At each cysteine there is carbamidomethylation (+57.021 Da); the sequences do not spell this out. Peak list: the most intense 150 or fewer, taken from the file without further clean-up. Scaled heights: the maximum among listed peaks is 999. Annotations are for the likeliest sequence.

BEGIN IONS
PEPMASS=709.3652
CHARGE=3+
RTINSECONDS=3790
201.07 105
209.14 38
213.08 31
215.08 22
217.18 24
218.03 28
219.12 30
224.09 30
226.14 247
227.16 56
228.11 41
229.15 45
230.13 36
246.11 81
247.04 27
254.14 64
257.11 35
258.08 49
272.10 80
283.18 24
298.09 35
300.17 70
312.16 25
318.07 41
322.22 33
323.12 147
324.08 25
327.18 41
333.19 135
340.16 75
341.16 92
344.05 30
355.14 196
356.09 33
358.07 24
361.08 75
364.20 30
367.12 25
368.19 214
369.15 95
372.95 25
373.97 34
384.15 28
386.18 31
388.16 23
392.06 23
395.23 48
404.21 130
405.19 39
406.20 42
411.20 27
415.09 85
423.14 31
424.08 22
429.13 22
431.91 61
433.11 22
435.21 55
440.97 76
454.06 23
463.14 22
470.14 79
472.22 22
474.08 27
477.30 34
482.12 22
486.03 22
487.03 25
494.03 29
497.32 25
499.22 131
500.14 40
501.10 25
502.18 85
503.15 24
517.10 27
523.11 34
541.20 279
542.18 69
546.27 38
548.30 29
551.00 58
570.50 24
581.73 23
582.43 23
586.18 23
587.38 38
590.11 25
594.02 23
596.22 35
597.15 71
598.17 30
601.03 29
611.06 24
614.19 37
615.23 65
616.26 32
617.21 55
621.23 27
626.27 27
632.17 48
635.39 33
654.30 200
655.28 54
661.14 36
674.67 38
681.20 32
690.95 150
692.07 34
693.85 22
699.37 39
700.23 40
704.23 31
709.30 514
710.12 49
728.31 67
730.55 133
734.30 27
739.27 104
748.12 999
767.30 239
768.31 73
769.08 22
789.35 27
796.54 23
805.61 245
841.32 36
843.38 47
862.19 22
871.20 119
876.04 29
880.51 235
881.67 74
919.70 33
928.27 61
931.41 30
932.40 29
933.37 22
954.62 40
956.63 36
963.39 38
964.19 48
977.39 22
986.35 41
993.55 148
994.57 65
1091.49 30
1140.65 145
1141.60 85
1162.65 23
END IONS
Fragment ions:
- y2, 333.19
- y3, 404.21
- y4, 541.20
- y5, 654.30
- y6, 767.30
- y7, 880.51
- y8, 993.55
- y9, 1140.65
- y12++, 748.12
- y13++, 805.61
- y14++, 871.20
- b2, 201.07
- b3, 272.10
- b5, 517.10
- b6, 632.17
- b9, 986.35
- b4-H2O, 368.19
- y12+++ or b5-H2O, 499.22
- y3 13C, 405.19
- y4 13C, 542.18
- y5 13C, 655.28
- y6 13C, 768.31
- y7 13C, 881.67
- y8 13C, 994.57
- y9 13C, 1141.60
Possible peptides:
- EAANMDPQEFLLLIHAWK, probability 99%
Monoisotopic mass: 2125.0666 Da; Intensity explained: 40%; Bonds covered: 13 of 17; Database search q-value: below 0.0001; Organism: Bacillus subtilis; Residues whose order the peaks leave open: E1-A2, P7-E9, W17-K18

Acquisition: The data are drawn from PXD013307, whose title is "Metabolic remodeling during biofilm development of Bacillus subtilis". Taxonomy: Bacillus subtilis subsp. subtilis NCIB 3610 = ATCC 6051 = DSM 10. Conditions of this sample: strain: NCIB 3610; material: pellicle biofilm cells; time: 28 h. Proteolytic enzyme: trypsin. Note that fragmentation was by HCD. Fragment tolerance: 0.5 m/z.